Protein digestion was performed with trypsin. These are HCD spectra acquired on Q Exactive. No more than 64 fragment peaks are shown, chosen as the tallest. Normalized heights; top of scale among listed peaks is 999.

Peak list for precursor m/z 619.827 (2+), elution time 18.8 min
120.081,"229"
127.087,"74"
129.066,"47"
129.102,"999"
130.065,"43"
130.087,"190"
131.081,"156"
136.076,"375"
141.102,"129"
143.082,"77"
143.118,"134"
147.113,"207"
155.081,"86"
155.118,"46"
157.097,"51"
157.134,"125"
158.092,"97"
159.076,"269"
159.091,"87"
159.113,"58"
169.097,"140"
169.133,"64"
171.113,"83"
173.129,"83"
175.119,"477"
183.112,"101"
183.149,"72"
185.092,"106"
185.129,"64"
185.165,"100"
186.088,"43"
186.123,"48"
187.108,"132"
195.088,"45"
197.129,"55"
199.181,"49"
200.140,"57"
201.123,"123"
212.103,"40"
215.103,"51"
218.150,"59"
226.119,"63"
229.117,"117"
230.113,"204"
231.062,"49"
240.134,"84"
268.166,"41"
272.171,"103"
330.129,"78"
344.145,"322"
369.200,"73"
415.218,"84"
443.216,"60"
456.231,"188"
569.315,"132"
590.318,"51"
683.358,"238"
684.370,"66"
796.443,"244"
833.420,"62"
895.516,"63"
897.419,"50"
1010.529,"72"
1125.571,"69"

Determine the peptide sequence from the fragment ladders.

The precursor ion at m/z 619.827 carries charge 2+, so its neutral mass is 1237.639 Da.

From the C-terminus, the y series, with water plus one proton (19.018) as its origin:
y1 175.119: +156.101 = R
y3 369.200: +194.081 = a gap (could be G + H, in either order)
y4 456.231: +87.031 = S
y5 569.315: +113.084 = L/I
y6 683.358: +114.043 = N
y7 796.443: +113.085 = L/I
y8 895.516: +99.073 = V
y9 1010.529: +115.013 = D
y10 1125.571: +115.042 = D
The gap from the last y ion to the whole peptide (MH+) is 113.08, which corresponds to L/I

b fragments, read from the N-terminus, starting with one proton (1.007):
b2 229.117: +228.110 = a gap (could be D + L/I, or E + V, or M + P, in either order)
b3 344.145: +115.028 = D
b4 443.216: +99.071 = V

Result: LDDVLNLS[194.081]R, incomplete where a mass is shown. I and L are not distinguished.

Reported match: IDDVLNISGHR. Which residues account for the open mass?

GH weighs 194.080, for the gap of 194.081.
The peptide's calculated mass is 1237.641 Da.

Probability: 99%
Peaks accounted for: 158.092 y1-NH3+ | 175.119 y1+ | 201.123 a2+ | 229.117 b2+ | 330.129 internal DDV | 344.145 b3+ | 369.200 y3+ | 415.218 a4+ | 443.216 b4+ | 456.231 y4+ | 569.315 y5+ | 683.358 y6+ | 796.443 y7+ | 895.516 y8+ | 1010.529 y9+ | 1125.571 y10+